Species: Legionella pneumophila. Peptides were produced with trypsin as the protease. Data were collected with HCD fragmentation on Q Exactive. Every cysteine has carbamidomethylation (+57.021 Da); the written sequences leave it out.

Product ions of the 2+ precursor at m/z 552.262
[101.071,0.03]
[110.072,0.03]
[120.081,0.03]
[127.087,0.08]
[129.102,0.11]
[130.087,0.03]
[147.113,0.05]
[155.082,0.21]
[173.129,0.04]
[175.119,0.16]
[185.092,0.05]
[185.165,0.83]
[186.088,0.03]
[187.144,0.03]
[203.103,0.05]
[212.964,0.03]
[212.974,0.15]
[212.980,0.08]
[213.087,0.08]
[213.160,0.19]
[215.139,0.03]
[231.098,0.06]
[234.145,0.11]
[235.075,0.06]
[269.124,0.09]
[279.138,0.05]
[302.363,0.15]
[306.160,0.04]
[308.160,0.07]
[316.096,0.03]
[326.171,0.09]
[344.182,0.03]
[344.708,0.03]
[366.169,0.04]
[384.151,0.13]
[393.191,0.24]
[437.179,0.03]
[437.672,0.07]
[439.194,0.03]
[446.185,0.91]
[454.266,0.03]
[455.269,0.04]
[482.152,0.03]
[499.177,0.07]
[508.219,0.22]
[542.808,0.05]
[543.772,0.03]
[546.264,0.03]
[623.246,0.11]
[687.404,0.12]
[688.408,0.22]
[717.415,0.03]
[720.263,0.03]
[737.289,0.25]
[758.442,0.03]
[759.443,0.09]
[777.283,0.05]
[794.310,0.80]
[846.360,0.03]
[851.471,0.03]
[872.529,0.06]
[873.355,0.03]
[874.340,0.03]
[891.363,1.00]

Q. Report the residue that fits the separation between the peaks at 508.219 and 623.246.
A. The spacing of 115.027 matches aspartate (D), whose residue mass is 115.027.

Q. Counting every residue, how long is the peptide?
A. Length: 10 residues.

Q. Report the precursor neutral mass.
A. Computed: 1102.509 Da. Method: (m/z − 1.00728) × 2.

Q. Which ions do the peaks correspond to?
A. 175.119 -> y1 +R; 306.160 -> y2 +M; 393.191 -> y3 +S; 508.219 -> y4 +D; 623.246 -> y5 +D; 737.289 -> y6 +N; 794.310 -> y7 +G; 891.363 -> y8 +P; 446.185 -> y8^2+; 213.160 -> b2 +VI; 720.263 -> y6-17; 777.283 -> y7-17; 873.355 -> y8-18; 874.340 -> y8-17; 437.179 -> y8-18^2+; 437.672 -> y8-17^2+; 185.165 -> a2; 127.087 -> int. PG-28; 155.082 -> int. PG; 269.124 -> int. PGN; 384.151 -> int. PGND; 499.177 -> int. PGNDD

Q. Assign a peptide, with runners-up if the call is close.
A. VIPGNDDSMR (prob. 0.99)

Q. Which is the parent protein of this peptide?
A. Small ribosomal subunit protein uS2 (rpsB, Q5ZUS8), residues 199 to 208.

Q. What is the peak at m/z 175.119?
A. Peak at m/z 175.119, assigned y1: the last residue (R), charge 1+.

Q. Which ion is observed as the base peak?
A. The ion at m/z 891.363 is y8, corresponding to the last 8 residues (PGNDDSMR), charge 1+.

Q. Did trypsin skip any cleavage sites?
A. None were missed.